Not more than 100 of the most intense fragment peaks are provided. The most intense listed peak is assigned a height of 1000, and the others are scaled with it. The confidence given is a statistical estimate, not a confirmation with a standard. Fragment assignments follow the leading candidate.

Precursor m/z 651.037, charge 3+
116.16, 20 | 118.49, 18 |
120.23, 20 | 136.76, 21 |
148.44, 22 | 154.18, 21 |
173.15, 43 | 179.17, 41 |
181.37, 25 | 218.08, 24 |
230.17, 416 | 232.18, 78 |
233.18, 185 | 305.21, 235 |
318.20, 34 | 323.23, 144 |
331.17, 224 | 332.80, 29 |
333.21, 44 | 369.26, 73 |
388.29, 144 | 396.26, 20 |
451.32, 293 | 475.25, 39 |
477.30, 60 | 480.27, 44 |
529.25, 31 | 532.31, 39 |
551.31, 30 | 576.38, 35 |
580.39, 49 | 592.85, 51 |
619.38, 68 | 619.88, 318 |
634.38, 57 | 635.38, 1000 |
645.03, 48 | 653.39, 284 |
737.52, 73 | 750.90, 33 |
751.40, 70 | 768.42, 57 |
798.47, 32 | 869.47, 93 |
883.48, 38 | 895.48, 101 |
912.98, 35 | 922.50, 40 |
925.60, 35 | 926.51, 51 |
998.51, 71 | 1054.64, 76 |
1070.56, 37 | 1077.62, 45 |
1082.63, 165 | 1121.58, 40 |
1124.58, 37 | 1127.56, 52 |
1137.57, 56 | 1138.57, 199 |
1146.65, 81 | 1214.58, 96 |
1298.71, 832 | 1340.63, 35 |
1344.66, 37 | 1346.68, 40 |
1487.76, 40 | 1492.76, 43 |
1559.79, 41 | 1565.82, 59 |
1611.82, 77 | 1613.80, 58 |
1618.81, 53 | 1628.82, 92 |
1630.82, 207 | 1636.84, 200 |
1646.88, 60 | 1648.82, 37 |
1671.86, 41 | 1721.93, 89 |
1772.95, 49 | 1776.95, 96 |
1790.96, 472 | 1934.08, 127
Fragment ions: 451.32 y_1 | 653.39 y_2 | 768.42 y_3 | 869.47 y_4 | 998.51 y_5 | 1127.56 y_6 | 1214.58 y_7 | 737.52 b_1 | 369.26 b_1++ | 477.30 b_3++ | 1082.63 b_4 | 1298.71 b_6 | 750.90 b_7++ | 635.38 y_2-H2O | 751.40 y_3-NH3 | 925.60 a_3 | 1054.64 a_4 | 645.03 prec-H2O+++ | 305.21 tag ion
Plausible peptides:
1) [TMTpro]-K[TMTpro]SEETDW[Oxidation]K[TMTpro] [90%]
PTMs: a TMTpro tag on the N-terminus, a TMTpro tag on K1, oxidation on W7 and a TMTpro tag on K8; Molecular formula: C68[13C]21H142N14[15N]6O27; Intensity explained: 42%; Bond coverage: 7 of 7; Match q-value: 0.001; Observed mass: 1950.089 Da

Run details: Sample from Mus musculus. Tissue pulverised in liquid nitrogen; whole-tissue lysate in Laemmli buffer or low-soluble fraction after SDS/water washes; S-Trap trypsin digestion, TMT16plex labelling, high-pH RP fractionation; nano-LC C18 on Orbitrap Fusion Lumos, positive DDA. Experimental condition: strain: C57BL/6J; genotype: wild type; mixed in run: ages 6, 15, 24 and 30 months. The peptides result from digestion with trypsin. These spectra were measured on Orbitrap Fusion Lumos.